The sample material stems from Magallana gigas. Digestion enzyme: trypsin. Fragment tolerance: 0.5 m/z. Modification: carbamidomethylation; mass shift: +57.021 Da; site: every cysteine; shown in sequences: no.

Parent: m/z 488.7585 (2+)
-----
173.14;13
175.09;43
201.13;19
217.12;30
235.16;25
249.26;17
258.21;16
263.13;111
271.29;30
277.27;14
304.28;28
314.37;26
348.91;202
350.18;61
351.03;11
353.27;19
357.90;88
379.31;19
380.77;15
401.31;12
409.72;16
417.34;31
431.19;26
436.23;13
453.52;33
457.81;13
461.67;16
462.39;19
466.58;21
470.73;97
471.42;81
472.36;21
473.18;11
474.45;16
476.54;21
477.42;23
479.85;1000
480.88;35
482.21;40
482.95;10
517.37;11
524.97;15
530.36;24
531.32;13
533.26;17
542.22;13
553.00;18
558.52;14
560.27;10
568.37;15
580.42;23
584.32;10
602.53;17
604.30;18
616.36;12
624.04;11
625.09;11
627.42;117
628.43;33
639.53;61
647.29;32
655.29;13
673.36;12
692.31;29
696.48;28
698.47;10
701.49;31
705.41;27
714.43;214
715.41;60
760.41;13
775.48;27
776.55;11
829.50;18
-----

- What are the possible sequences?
  FDSPILER (prob. 99%)

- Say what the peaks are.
  - prec-H2O(2+), 479.85
- y6, 714.43
- y6-H2O(2+), 348.91
- y5, 627.42
- b2, 263.13
- y6(2+), 357.90
- b3, 350.18
- y6 M+1, 715.41
- y1, 175.09
- y5 M+1, 628.43
- y3, 417.34
- y2, 304.28
- y6-H2O, 696.48
- y5(2+), 314.37
- a2, 235.16
- y4, 530.36
- b3 M+1, 351.03

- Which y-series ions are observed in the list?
  y1, y2, y3, y4, y5 and y6.

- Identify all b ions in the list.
  b2 and b3.

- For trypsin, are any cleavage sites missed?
  Count: 0.